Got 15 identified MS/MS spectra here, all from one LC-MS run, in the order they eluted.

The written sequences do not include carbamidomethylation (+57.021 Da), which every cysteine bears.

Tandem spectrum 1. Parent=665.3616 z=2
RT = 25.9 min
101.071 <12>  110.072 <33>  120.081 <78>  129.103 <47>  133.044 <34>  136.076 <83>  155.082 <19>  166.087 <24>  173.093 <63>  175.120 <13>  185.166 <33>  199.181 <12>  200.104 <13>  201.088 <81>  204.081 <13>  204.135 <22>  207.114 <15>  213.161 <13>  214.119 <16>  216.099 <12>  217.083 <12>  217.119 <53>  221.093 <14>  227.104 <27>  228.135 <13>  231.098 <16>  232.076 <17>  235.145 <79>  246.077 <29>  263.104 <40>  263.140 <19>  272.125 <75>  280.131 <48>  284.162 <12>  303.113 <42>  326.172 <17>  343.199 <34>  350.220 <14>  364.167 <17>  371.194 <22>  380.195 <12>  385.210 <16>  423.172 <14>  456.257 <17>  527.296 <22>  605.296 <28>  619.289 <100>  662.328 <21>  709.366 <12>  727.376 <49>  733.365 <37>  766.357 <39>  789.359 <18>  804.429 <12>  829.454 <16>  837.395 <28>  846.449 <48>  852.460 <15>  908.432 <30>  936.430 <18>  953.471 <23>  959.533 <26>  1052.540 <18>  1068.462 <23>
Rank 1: VGDVILAGTHYGK, 0.99
Formula: C60H96N16O18
Precursor mass error: -0.2 ppm
Fragment annotation: 110.07 = imm H, 129.10 = a2, 136.08 = imm Y, 204.14 = y2, 272.13 = b3, 343.20 = a4, 371.19 = b4, 385.21 = internal GDVI, 662.33 = y6, 733.37 = y7, 846.45 = y8, 959.53 = y9
Probable co-eluting peptide: AEAGAQKAPEVNF (2+, m/z 666.33): 166.09 = y1, 201.09 = b2, 280.13 = y2, 605.30 = y5, 727.38 = b8, 804.43 = y7, 953.47 = b10, 1052.54 = b11

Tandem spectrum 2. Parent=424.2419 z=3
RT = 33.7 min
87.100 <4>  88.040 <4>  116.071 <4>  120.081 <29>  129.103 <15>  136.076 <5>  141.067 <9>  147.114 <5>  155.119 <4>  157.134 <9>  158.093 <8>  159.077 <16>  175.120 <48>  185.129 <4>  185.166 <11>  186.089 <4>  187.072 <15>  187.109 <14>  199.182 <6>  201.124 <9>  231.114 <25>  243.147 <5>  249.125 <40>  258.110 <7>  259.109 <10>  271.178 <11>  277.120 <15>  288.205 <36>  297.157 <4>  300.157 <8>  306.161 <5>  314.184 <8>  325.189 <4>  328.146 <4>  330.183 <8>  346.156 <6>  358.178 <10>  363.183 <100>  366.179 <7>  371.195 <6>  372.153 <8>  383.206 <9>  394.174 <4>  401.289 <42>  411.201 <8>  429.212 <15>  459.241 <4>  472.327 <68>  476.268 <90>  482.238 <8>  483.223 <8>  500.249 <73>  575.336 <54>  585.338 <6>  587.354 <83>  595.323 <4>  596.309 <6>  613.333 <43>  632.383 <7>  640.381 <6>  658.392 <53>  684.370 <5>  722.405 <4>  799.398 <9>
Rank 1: KNADALADALIR, 0.99
Formula: C54H95N17O18
Precursor mass error: -0.2 ppm
Fragment annotation: 88.04 = imm D, 157.13 = internal AL-CO, 158.09 = y1-NH3, 159.08 = internal AD-CO, 175.12 = y1, 185.13 = internal AL, 186.09 = internal NA, 187.07 = internal AD, 243.15 = b2, 258.11 = internal ADA, 271.18 = y2-NH3, 288.21 = y2, 297.16 = b3-NH3, 300.16 = internal DAL, 314.18 = b3, 371.20 = internal ADAL, 372.15 = internal NADA, 401.29 = y3, 411.20 = b4-H2O, 429.21 = b4, 472.33 = y4, 482.24 = b5-H2O, 483.22 = b5-NH3, 500.25 = b5, 585.34 = a6, 587.35 = y5, 595.32 = b6-H2O, 596.31 = b6-NH3, 613.33 = b6, 640.38 = y6-H2O, 658.39 = y6, 684.37 = b7, 799.40 = b8

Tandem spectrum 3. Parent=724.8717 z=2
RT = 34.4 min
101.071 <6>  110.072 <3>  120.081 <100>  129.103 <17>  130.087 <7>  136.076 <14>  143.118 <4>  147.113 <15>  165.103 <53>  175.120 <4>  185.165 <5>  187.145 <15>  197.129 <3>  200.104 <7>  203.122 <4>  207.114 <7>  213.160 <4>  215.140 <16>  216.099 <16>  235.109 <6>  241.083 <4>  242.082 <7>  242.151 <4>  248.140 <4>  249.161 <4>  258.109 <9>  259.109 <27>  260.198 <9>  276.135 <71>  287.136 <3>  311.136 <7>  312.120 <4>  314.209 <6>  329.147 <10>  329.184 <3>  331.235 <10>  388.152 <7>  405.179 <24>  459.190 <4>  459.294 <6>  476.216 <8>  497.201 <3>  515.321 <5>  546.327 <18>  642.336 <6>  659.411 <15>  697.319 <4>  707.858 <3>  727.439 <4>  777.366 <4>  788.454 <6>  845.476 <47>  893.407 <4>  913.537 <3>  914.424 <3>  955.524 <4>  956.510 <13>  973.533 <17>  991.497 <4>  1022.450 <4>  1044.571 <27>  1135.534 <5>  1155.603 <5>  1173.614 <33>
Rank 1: FQEAQGELSQALK, 0.99
Formula: C63H101N17O22
Precursor mass error: -1.3 ppm
Fragment annotation: 101.07 = imm Q, 120.08 = imm F, 129.10 = y1-H2O, 130.09 = y1-NH3, 147.11 = y1, 200.10 = internal AQ, 216.10 = internal SQ, 248.14 = a2, 258.11 = internal QE, 259.11 = b2-NH3, 260.20 = y2, 276.14 = b2, 287.14 = internal SQA, 311.14 = internal QEA-H2O, 314.21 = y3-NH3, 329.15 = internal QEA, 329.18 = internal LSQ, 331.24 = y3, 388.15 = b3-NH3, 405.18 = b3, 459.19 = b4-NH3, 459.29 = y4, 476.22 = b4, 546.33 = y5, 642.34 = y12-H2O 2+, 659.41 = y6, 788.45 = y7, 845.48 = y8, 955.52 = y9-H2O, 956.51 = y9-NH3, 973.53 = y9, 1044.57 = y10, 1155.60 = y11-H2O, 1173.61 = y11

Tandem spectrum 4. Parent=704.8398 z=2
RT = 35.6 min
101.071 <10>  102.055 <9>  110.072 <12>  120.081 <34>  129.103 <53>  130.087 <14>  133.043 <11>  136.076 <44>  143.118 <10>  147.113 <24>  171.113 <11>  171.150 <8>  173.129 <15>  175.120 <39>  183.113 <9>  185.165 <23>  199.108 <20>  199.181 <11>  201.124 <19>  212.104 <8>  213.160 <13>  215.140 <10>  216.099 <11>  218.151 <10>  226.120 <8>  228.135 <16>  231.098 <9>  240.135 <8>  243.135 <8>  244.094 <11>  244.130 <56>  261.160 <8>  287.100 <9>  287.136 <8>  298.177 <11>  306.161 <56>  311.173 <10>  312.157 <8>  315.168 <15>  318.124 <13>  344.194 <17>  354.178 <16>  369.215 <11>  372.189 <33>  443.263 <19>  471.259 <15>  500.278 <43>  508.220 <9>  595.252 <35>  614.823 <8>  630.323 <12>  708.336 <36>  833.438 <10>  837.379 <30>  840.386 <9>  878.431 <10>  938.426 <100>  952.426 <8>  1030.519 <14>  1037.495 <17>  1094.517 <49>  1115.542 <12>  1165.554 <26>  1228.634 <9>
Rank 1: SGVAGVTEISSDMR, 0.99
Formula: C56H97N17O23S
Precursor mass error: -1.0 ppm
Fragment annotation: 102.06 = imm E, 143.12 = internal VA-CO, 171.11 = internal VA, 173.13 = internal VT-CO, 175.12 = y1, 183.11 = internal VT-H2O, 201.12 = internal VT, 215.14 = internal EI-CO, 226.12 = b3-H2O, 228.14 = internal GVA, 231.10 = internal TE, 243.14 = internal EI, 244.13 = b3, 306.16 = y2, 315.17 = b4, 344.19 = a5, 354.18 = b5-H2O, 372.19 = b5, 443.26 = a6, 471.26 = b6, 508.22 = y4, 595.25 = y5, 708.34 = y6, 837.38 = y7, 938.43 = y8, 1037.50 = y9, 1094.52 = y10, 1165.55 = y11

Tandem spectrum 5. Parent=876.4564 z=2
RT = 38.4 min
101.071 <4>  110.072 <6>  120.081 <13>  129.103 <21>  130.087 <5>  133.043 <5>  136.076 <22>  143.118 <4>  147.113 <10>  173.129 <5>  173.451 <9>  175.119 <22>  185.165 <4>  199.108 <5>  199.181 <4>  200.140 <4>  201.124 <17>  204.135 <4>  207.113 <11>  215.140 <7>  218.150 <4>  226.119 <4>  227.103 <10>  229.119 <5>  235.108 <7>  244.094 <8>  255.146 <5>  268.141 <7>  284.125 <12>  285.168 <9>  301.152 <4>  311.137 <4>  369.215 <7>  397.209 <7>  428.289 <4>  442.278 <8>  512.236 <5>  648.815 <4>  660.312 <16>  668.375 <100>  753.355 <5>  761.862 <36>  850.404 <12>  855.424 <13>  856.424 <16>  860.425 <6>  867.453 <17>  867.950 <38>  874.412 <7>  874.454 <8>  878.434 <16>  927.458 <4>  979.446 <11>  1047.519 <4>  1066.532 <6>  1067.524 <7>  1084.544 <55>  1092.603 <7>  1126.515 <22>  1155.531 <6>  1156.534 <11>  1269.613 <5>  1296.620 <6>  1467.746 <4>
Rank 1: QRPYDIVPDPEVAPR, 0.90
Formula: C78H122N22O24
Precursor mass error: -1.1 ppm
Fragment annotation: 101.07 = a1, 136.08 = imm Y, 175.12 = y1, 199.11 = internal PE-CO, 201.12 = internal DI-CO, 227.10 = internal PE, 229.12 = internal DI, 255.15 = y2-NH3, 268.14 = b2-NH3, 285.17 = b2, 397.21 = internal PEVA, 442.28 = y4, 660.31 = b5, 668.38 = y6, 867.45 = p-H2O 2+, 867.95 = p-NH3 2+, 1066.53 = b9-H2O, 1067.52 = b9-NH3, 1084.54 = b9, 1092.60 = y10, 1467.75 = y13

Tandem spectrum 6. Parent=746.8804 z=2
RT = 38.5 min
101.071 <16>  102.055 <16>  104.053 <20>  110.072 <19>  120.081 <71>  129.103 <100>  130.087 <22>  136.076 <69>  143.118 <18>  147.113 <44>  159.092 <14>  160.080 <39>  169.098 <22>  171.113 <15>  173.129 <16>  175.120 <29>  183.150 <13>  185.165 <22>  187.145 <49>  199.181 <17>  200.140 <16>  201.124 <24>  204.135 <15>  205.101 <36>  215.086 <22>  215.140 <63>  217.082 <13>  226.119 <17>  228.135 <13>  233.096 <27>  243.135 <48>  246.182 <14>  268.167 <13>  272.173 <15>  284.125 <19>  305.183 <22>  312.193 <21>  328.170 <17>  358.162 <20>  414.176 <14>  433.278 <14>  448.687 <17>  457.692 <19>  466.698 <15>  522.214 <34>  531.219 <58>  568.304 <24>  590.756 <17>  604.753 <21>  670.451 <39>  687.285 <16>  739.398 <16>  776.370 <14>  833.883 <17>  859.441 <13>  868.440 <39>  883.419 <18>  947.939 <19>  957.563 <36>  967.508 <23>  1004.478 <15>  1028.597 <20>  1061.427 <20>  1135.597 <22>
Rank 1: LEDPAVETSYIGAK, 0.90
Formula: C66H105N15O24
Precursor mass error: +0.4 ppm
Fragment annotation: 102.06 = imm E, 129.10 = y1-H2O, 130.09 = y1-NH3, 136.08 = imm Y, 147.11 = y1, 200.14 = y2-H2O, 201.12 = y2-NH3, 215.14 = a2, 243.14 = b2, 268.17 = internal PAV, 284.13 = internal DPA, 358.16 = b3, 568.30 = y11 2+, 739.40 = y7, 868.44 = y8, 967.51 = y9, 1135.60 = y11
Probable co-eluting peptide: YRDHDGTSEFAGTEPLTIVK (3+, m/z 746.03): 246.18 = y2, 670.45 = y6, 687.29 = b5, 957.56 = y9, 1028.60 = y10, 1061.43 = b9

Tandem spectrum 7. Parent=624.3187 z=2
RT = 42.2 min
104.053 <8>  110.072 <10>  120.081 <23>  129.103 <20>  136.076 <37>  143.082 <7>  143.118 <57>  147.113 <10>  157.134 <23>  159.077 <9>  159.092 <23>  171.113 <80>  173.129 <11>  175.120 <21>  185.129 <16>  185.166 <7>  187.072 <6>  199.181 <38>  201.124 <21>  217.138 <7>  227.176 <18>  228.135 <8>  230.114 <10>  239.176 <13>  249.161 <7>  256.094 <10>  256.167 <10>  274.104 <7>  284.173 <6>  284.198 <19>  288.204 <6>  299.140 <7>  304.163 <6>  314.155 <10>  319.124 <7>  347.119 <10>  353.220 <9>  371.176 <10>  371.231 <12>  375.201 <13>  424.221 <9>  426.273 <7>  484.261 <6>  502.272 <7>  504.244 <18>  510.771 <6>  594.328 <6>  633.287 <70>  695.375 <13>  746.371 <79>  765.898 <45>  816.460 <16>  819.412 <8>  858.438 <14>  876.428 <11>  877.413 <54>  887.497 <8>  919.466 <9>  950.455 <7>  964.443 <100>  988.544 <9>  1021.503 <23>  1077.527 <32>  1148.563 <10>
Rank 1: VALSMIEEAER, 0.99
Formula: C52H90N14O19S
Precursor mass error: +0.1 ppm
Fragment annotation: 104.05 = imm M, 143.12 = a2, 157.13 = internal AL-CO, 171.11 = b2, 173.13 = internal LS-CO, 175.12 = y1, 185.13 = internal AL, 201.12 = internal LS, 284.20 = b3, 304.16 = y2, 353.22 = b4-H2O, 371.23 = b4, 375.20 = y3, 484.26 = b5-H2O, 502.27 = b5, 504.24 = y4, 633.29 = y5, 746.37 = y6, 877.41 = y7, 964.44 = y8, 1077.53 = y9, 1148.56 = y10
Probable co-eluting peptide: ILYYTGINYK (2+, m/z 624.34): 147.11 = y1, 227.18 = b2, 424.22 = y3, 594.33 = y5, 695.38 = y6, 858.44 = y7, 1021.50 = y8

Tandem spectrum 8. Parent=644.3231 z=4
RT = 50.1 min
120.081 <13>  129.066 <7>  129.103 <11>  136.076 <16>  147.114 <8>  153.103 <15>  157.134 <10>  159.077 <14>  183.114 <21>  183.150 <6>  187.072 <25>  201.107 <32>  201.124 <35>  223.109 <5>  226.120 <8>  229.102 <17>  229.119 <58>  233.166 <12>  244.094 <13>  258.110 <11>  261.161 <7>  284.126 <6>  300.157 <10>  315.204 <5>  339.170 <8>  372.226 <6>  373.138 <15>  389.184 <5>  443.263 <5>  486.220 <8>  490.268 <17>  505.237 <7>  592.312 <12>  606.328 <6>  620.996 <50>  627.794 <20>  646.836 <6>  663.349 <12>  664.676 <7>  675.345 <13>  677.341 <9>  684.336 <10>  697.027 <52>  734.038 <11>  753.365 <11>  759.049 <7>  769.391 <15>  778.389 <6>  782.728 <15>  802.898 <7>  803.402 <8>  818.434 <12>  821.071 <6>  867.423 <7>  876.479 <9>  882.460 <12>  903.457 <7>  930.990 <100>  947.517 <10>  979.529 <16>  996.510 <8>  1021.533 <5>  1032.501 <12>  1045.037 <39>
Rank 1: LDAGEPMPQYLKDHPIYYAGPAK, 0.99
Formula: C119H176N28O34S
Precursor mass error: +0.3 ppm
Fragment annotation: 129.07 = internal AG, 129.10 = y1-H2O, 136.08 = imm Y, 147.11 = y1, 159.08 = internal DA-CO, 187.07 = internal DA, 201.11 = internal PM-CO, 201.12 = a2, 226.12 = internal PQ, 229.10 = internal PM, 229.12 = b2, 244.09 = internal DAG, 258.11 = internal AGE, 284.13 = internal GEP, 300.16 = b3, 315.20 = y3, 339.17 = b4-H2O, 372.23 = y4, 373.14 = internal DAGE, 389.18 = internal PQY, 443.26 = y5, 486.22 = b5, 490.27 = y9 2+, 606.33 = y6, 621.00 = y16 3+, 664.68 = y17 3+, 697.03 = y18 3+, 759.05 = y20 3+, 769.39 = y7, 782.73 = y21 3+, 818.43 = y14 2+, 821.07 = y22 3+, 903.46 = b16 2+, 930.99 = y16 2+, 979.53 = y9, 996.51 = y17 2+, 1045.04 = y18 2+

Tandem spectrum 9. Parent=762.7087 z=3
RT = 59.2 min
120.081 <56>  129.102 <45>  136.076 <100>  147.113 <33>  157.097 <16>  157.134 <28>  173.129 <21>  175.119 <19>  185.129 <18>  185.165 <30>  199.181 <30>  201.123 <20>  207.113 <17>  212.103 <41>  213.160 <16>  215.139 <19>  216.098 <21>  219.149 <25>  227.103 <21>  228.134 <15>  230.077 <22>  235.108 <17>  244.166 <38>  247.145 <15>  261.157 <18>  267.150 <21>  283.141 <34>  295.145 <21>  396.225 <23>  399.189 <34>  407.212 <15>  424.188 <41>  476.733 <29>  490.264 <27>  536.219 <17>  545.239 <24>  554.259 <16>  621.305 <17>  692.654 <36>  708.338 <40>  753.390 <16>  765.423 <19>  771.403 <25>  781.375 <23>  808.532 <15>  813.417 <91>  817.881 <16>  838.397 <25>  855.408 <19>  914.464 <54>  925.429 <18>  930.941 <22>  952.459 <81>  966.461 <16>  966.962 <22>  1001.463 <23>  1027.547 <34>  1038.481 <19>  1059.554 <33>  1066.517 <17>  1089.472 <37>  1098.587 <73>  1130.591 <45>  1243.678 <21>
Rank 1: VFCEPGVDNAVAITPSYGVYK, 0.90
Formula: C104H156N24O32S
Precursor mass error: +0.2 ppm
Fragment annotation: 120.08 = imm F, 129.10 = y1-H2O, 136.08 = imm Y, 147.11 = y1, 219.15 = a2, 247.15 = b2, 407.21 = y7 2+, 536.22 = b4, 554.26 = internal PGVDNA, 813.42 = y7, 914.46 = y8, 1027.55 = y9, 1089.47 = b10, 1098.59 = y10
Probable co-eluting peptide: SPVDPDGLGYTNNPFSMTQNK (3+, m/z 761.35): 261.16 = y2, 399.19 = b4, 490.26 = y4, 621.31 = y5, 708.34 = y6, 781.38 = b8, 838.40 = b9, 855.41 = y7, 952.46 = y8, 1001.46 = b10

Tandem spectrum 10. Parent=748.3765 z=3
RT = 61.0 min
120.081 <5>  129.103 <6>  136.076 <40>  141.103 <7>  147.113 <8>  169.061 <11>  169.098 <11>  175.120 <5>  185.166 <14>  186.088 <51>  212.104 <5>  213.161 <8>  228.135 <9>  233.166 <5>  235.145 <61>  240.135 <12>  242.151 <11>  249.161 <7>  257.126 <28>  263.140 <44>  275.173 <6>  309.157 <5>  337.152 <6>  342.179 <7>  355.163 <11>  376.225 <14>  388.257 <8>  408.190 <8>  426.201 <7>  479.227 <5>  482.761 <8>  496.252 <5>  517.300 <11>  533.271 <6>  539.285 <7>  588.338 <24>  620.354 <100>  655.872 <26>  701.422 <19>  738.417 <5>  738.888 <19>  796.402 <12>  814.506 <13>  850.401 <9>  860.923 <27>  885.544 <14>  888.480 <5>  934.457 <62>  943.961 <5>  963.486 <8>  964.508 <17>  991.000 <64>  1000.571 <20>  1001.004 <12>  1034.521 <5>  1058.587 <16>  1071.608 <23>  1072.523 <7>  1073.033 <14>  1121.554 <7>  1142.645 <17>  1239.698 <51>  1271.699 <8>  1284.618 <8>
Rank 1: VYLFEDCRPVPEVSYTIR, 0.99
Formula: C102H155N25O30S
Precursor mass error: -0.7 ppm
Fragment annotation: 120.08 = imm F, 136.08 = imm Y, 175.12 = y1, 235.15 = a2, 263.14 = b2, 376.23 = b3, 482.76 = y8 2+, 738.42 = y6, 738.89 = y12 2+, 796.40 = y13 2+, 860.92 = y14 2+, 934.46 = y15 2+, 964.51 = y8, 991.00 = y16 2+, 1072.52 = y17 2+, 1073.03 = y17 2+ 13C
Probable co-eluting peptide: VIYSAIEDVSAAMK (2+, m/z 748.89): 147.11 = y1, 213.16 = b2, 850.40 = y8, 963.49 = y9, 1034.52 = y10, 1121.55 = y11, 1284.62 = y12

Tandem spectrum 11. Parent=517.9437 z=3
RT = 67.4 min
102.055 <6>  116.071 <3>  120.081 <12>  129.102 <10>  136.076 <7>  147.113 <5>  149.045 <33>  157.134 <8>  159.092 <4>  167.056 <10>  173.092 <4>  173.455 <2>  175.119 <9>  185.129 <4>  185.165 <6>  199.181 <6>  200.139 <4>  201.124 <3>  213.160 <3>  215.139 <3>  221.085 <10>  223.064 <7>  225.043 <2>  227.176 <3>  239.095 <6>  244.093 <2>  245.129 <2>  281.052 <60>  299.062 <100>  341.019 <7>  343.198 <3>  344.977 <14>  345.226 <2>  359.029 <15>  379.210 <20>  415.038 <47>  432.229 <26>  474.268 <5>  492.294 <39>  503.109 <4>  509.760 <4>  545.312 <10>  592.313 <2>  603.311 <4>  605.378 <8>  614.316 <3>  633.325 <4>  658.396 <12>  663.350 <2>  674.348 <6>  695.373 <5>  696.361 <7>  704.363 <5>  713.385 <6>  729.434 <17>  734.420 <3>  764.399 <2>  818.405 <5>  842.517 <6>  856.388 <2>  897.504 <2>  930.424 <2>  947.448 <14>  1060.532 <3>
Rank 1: KLFDEANEILGFR, 0.99
Formula: C71H110N18O21
Precursor mass error: -0.0 ppm
Fragment annotation: 102.06 = imm E, 120.08 = imm F, 175.12 = y1, 379.21 = y3, 492.29 = y4, 605.38 = y5, 633.33 = b5, 704.36 = b6, 734.42 = y6, 818.41 = b7, 930.42 = b8-NH3, 947.45 = b8, 1060.53 = b9

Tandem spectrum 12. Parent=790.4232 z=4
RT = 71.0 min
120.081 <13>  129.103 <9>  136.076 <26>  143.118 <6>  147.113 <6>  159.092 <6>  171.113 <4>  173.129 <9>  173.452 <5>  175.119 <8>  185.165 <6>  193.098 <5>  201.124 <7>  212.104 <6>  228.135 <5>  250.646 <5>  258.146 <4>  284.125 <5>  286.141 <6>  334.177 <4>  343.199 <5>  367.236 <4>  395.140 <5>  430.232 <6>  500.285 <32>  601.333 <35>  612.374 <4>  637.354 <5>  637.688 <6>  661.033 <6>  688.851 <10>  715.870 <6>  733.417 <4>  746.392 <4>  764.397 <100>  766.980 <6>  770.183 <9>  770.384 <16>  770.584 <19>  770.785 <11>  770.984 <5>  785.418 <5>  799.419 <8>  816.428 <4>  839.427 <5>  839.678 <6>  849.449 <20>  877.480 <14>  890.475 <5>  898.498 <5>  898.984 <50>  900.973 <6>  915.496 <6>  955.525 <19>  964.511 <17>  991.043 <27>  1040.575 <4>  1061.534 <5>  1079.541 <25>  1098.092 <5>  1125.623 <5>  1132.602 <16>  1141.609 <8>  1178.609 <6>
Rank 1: GYISADKNKNPELPIGVIAVDSIYTPVER, 0.90
Formula: C142H228N36O45
Precursor mass error: -0.7 ppm
Fragment annotation: 136.08 = imm Y, 143.12 = internal IG-CO, 171.11 = internal IG, 173.13 = internal IS-CO, 175.12 = y1, 193.10 = a2, 201.12 = internal IS, 212.10 = internal NP, 250.65 = y4 2+, 286.14 = internal AVD, 334.18 = b3, 367.24 = internal PIGV, 500.29 = y4, 601.33 = y5, 637.35 = b18 3+, 637.69 = b18 3+ 13C, 661.03 = b19 3+, 715.87 = b13 2+, 746.39 = y6-H2O, 764.40 = y6, 849.45 = b16 2+, 877.48 = y7, 890.48 = b17-NH3 2+, 898.98 = b17 2+, 955.53 = b18 2+, 964.51 = y8, 991.04 = b19 2+, 1040.58 = b20 2+, 1061.53 = y9-H2O, 1079.54 = y9, 1098.09 = b21 2+, 1132.60 = b22-H2O 2+, 1141.61 = b22 2+, 1178.61 = y10

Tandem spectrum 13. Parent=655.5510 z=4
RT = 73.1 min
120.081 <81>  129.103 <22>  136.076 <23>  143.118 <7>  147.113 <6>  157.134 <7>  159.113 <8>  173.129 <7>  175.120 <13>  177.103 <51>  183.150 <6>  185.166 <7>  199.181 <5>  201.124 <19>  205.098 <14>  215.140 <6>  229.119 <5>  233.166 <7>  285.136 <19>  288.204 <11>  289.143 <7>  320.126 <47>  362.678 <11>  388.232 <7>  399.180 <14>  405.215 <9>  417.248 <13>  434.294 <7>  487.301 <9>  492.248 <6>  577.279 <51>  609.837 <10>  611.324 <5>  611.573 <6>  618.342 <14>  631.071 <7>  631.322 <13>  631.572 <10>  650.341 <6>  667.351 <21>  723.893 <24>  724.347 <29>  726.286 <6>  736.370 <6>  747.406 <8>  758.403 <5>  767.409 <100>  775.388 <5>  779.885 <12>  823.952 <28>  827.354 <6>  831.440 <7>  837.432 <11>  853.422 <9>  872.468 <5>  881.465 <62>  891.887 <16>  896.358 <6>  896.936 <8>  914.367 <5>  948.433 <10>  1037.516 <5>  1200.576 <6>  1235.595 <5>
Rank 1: FHNPDDTSFTEKYAELFCELR, 0.99
Formula: C117H167N29O38S
Precursor mass error: +0.1 ppm
Fragment annotation: 120.08 = imm F, 136.08 = imm Y, 175.12 = y1, 285.14 = b2, 288.20 = y2, 289.14 = y4 2+, 362.68 = y5 2+, 399.18 = b3, 417.25 = y3, 492.25 = internal EKYA, 577.28 = y4, 724.35 = y5, 726.29 = b6, 779.89 = y12 2+, 837.43 = y6, 853.42 = y13 2+, 891.89 = b15 2+, 896.36 = b8-H2O, 896.94 = y14 2+, 914.37 = b8, 948.43 = b16 2+, 1037.52 = y8, 1200.58 = y9
Probable co-eluting peptide: GFDISLDTTREIMVAAAR (3+, m/z 656.01): 205.10 = b2, 320.13 = b3, 388.23 = y4, 487.30 = y5, 618.34 = y6, 1235.60 = b11

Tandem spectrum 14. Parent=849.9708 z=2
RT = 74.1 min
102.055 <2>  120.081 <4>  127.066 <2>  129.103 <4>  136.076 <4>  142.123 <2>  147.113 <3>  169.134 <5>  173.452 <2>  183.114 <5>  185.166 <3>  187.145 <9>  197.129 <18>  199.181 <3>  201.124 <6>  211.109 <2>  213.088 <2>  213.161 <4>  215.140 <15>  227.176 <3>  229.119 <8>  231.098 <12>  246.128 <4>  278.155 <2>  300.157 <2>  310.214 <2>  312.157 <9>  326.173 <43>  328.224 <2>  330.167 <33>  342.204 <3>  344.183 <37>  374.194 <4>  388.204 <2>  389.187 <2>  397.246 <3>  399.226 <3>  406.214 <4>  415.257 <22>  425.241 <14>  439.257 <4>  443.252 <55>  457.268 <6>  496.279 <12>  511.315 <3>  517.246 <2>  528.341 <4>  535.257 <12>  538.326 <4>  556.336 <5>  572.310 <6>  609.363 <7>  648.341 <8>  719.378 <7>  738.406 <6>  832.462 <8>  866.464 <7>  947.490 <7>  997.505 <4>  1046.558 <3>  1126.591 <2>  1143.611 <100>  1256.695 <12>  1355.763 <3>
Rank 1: ITEVIPVDLAIEQMK, 0.99
Formula: C76H131N17O24S
Precursor mass error: -0.2 ppm
Fragment annotation: 102.06 = imm E, 129.10 = y1-H2O, 147.11 = y1, 185.17 = internal VI-CO, 187.15 = a2, 197.13 = b2-H2O, 201.12 = internal EV-CO, 211.11 = internal EV-H2O, 213.09 = internal TE-H2O, 213.16 = internal VI, 215.14 = b2, 229.12 = internal EV, 231.10 = internal TE, 278.16 = y2, 300.16 = internal DLA, 310.21 = internal VIP, 312.16 = internal PVD, 326.17 = b3-H2O, 330.17 = internal TEV, 342.20 = internal EVI, 344.18 = b3, 388.20 = y3-H2O, 389.19 = y3-NH3, 399.23 = internal VDLA, 406.21 = y3, 415.26 = a4, 425.24 = b4-H2O, 439.26 = internal EVIP, 443.25 = b4, 496.28 = internal PVDLA, 517.25 = y4-H2O, 528.34 = a5, 535.26 = y4, 538.33 = b5-H2O, 556.34 = b5, 572.31 = y10 2+, 609.36 = internal PVDLAI, 648.34 = y5, 719.38 = y6, 832.46 = y7, 947.49 = y8, 1046.56 = y9, 1126.59 = y10-NH3, 1143.61 = y10, 1256.70 = y11, 1355.76 = y12

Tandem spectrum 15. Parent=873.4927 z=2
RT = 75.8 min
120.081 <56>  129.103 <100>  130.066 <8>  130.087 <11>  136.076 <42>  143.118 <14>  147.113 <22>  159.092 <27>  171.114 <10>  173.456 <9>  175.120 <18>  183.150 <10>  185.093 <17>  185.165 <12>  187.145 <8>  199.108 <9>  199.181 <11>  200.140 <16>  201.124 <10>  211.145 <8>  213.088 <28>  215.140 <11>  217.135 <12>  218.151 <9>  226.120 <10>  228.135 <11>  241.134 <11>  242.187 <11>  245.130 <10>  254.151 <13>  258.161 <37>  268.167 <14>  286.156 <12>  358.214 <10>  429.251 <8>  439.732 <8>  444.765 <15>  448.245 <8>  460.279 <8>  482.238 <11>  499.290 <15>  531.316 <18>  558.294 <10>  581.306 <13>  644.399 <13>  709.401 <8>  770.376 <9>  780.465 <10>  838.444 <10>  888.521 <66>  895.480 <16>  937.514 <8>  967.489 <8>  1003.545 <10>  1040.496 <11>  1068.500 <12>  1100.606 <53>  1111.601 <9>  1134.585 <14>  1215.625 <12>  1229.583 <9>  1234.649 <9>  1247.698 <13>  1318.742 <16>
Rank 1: ADLKAFAEQLVNLSVK, 0.90
Formula: C79H132N20O24
Precursor mass error: -0.9 ppm
Fragment annotation: 120.08 = imm F, 129.10 = y1-H2O, 130.09 = y1-NH3, 147.11 = y1, 499.29 = b5, 780.47 = y14 2+, 1247.70 = y11, 1318.74 = y12

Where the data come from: Recorded for this sample: organism: mouse cecal microbiota; treatment: 100% U-13C glucose labelling; medium: deoxygenated M9 medium with 0.3 g/L sodium thioglycolate; setting: anaerobic incubation. Digestion: trypsin. The measurements used Orbitrap Fusion Lumos as the mass spectrometer and HCD for fragmentation.